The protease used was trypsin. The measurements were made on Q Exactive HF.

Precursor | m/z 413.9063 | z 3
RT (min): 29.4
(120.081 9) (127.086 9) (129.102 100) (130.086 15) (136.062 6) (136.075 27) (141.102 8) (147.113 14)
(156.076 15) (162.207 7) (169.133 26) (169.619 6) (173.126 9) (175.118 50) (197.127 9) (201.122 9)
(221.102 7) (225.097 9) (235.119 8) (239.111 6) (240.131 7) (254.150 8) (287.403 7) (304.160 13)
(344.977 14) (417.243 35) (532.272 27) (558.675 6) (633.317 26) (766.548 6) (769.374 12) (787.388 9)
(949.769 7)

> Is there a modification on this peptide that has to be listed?
Negative.

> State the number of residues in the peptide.
Its length is 11 residues.

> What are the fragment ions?
129.102  b2 2+
169.133  internal PV-CO
175.118  y1
197.127  internal PV
254.150  internal PVG
304.160  y2
417.243  y3
532.272  y4
633.317  y5
769.374  y7-H2O
787.388  y7

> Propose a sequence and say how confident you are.
1. KKPVGPTDIER - 99%

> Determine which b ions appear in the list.
b2.